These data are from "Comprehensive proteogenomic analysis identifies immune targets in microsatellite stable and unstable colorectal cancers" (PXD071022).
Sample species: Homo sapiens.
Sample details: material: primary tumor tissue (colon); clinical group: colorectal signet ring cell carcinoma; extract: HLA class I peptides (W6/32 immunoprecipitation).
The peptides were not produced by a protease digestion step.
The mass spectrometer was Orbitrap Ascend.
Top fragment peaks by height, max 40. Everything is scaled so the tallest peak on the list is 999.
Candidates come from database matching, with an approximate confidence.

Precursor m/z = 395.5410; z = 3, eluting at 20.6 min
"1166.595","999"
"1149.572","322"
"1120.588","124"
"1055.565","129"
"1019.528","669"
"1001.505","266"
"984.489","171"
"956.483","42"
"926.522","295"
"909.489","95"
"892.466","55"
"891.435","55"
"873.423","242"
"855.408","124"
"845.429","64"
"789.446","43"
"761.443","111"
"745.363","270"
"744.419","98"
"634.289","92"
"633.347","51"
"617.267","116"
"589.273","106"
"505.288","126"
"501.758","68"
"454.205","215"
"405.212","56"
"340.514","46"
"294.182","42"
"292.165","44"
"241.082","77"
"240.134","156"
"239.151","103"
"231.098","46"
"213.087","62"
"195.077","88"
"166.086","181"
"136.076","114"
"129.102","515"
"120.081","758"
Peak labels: 120.081 immonium F | 136.076 immonium Y | 166.086 y(1) | 231.098 a(2) | 241.082 b(2)-H2O | 292.165 int YK | 294.182 y(2) | 405.212 y(3)-NH3 | 454.205 b(4)-H2O | 501.758 b(8)-NH3²⁺ | 505.288 int GRYK | 617.267 b(5)-H2O | 745.363 b(6)-H2O | 873.423 b(7)-H2O | 891.435 b(7) | 909.489 y(7)-NH3 | 926.522 y(7) | 1019.528 b(8) | 1055.565 y(8)
Assignment: EEGRYKQKF, very high
Modifications: none | Theoretical neutral mass: 1183.5986 Da | Bonds covered: 4 of 8 | From protein: Complement C1q subcomponent subunit C (C1QC, P02747) | Location: 110-118 | Order taken from the database: G3-Q7